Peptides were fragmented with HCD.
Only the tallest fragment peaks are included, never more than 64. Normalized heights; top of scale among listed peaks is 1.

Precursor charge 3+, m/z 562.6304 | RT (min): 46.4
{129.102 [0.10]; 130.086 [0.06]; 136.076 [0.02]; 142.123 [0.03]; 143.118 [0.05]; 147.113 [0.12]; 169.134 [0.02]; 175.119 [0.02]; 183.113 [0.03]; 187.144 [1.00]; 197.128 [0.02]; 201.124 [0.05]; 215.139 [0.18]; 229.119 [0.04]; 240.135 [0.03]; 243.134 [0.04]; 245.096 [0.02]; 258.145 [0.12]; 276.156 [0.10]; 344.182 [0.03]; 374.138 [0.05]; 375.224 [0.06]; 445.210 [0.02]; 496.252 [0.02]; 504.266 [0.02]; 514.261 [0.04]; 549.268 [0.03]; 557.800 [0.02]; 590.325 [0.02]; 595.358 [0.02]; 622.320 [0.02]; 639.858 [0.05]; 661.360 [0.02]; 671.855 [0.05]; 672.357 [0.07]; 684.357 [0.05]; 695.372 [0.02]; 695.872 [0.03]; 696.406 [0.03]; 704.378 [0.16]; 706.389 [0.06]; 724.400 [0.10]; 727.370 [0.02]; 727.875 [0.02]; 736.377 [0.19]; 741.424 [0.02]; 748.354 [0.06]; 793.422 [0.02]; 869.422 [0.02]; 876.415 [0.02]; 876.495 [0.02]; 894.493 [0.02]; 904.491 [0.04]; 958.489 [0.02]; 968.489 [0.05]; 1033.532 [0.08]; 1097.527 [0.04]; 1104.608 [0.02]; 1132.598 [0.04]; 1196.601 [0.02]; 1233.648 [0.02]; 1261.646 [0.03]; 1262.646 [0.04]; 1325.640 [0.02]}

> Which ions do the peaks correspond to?
147.113: y1
276.156: y2
375.224: y3
504.266: y4
748.354: y6
958.489: y8
557.800: y9++
622.320: y10++
671.855: y11++
736.377: y12++
215.139: b2
344.182: b3
129.102: y1-H2O
130.086: y1-NH3
258.145: y2-H2O
684.357: y6-CH4SO
894.493: y8-CH4SO
590.325: y10-CH4SO++
639.858: y11-CH4SO++
704.378: y12-CH4SO++
727.370: y12-H2O++
197.128: b2-H2O
187.144: a2
201.124: int(EV-CO)
229.119: int(EV)
243.134: int(LE)
245.096: int(PM[+15.9949])
374.138: int(PM[+15.9949]E)
514.261: int(EVER)
672.357: y11++ iso1
727.875: y12-H2O++ iso1

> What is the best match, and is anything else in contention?
TLEVERPLPM[+15.9949]EVEK
ID confidence: 99%
Also possible: nothing close

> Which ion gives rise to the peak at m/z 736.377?
The peak at m/z 736.377 is y12++: the last 12 residues (EVERPLPMEVEK), charge 2+.